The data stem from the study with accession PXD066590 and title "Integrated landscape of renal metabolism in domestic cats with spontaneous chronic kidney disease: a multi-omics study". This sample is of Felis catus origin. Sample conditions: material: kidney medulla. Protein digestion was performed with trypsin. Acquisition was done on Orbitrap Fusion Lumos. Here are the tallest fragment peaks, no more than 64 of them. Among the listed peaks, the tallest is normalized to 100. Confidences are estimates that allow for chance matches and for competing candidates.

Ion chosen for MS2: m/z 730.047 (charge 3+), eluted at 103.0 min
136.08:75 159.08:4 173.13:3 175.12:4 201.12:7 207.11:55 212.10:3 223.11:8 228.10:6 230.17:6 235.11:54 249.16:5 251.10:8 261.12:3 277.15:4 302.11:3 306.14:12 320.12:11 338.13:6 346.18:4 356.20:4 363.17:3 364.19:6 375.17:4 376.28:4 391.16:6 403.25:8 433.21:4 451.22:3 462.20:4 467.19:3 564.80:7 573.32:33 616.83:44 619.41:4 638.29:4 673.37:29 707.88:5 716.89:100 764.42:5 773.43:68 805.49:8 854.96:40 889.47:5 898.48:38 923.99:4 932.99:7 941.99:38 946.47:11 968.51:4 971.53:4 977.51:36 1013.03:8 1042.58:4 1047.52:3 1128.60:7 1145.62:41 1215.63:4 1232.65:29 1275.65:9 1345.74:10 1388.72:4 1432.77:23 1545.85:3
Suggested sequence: YAASSYLSLSPNEWK[+229.1629]SR
Assignment confidence: 0.99
Formula: C96[13C]4H151N24[15N]O30 | Calculated mass: 2187.1163 Da | Backbone bonds with an ion: 13 of 16 | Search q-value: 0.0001 | Order not fixed by the main ion series: P11-E13, K15-S16
Assigned peaks: 136.08 -> imm. Y, 159.08 -> AS internal, 173.13 -> LS-CO internal, 175.12 -> y1, 201.12 -> LS internal, 207.11 -> a2, 212.10 -> PN internal, 223.11 -> SY-CO internal, 230.17 -> tag ion, 235.11 -> b2, 249.16 -> YL-CO internal, 251.10 -> SY internal, 277.15 -> YL internal, 306.14 -> b3, 320.12 -> SSY-H2O internal, 338.13 -> SSY internal, 346.18 -> SYL-H2O internal, 364.19 -> SYL internal, 375.17 -> b4-H2O, 403.25 -> y4^2, 451.22 -> SSYL internal, 462.20 -> b5-H2O, 564.80 -> y7-NH3^2, 573.32 -> y7^2, 616.83 -> y8^2, 619.41 -> y3, 673.37 -> y9^2, 707.88 -> y10-H2O^2, 716.89 -> y10^2, 764.42 -> y11-H2O^2, 773.43 -> y11^2, 805.49 -> y4, 854.96 -> y12^2, 889.47 -> y13-H2O^2, 898.48 -> y13^2, 932.99 -> y14-H2O^2, 941.99 -> y14^2, 968.51 -> y15-H2O^2, 977.51 -> y15^2, 1013.03 -> y16^2, 1128.60 -> y7-NH3, 1145.62 -> y7, 1215.63 -> y8-NH3, 1232.65 -> y8, 1345.74 -> y9, 1432.77 -> y10, 1545.85 -> y11